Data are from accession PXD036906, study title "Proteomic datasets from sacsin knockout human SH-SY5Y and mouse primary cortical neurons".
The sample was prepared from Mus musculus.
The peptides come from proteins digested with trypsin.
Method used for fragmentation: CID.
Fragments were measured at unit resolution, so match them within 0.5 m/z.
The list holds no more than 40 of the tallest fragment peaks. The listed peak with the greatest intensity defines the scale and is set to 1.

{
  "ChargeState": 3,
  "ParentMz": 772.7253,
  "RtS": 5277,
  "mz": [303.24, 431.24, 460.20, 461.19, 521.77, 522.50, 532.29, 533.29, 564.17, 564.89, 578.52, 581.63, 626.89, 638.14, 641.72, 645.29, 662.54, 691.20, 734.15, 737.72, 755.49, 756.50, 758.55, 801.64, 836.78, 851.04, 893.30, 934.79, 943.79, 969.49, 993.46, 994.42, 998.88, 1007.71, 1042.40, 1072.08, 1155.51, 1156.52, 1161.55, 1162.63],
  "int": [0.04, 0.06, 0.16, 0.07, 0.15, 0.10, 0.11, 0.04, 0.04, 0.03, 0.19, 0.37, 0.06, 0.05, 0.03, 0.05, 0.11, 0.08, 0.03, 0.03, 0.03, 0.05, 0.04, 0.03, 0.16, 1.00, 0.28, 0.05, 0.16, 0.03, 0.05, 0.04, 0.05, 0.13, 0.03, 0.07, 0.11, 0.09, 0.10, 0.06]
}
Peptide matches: {"(tmt)-HYFYSDLPAGYQITQQR": 0.99}
Modifications: a TMT 6/10/11-plex tag on the N-terminus; Elemental formula: C104[13C]4H155N26[15N]O30; Calculated monoisotopic mass: 2315.1538 Da; Matched intensity: 57%; Protein match: Glutamyl-tRNA(Gln) amidotransferase subunit B, mitochondrial (Gatb, Q99JT1); Taxon: Mus musculus; Order taken from the database: H1-D6, Y11-Q12, Q16-R17
Matched peaks:
303.24,y2
431.24,y3
532.29,y4
645.29,y5
993.46,y8
1161.55,y10
581.63,y10 2+
1042.40,b6
521.77,b6 2+
1155.51,b7
578.52,b7 2+
626.89,b8 2+
662.54,b9 2+
691.20,b10 2+
836.78,b12 2+
893.30,b13 2+
943.79,b14 2+
1007.71,b15 2+
533.29,y4 iso1
994.42,y8 iso1
1156.52,b7 iso1
1162.63,y10 iso1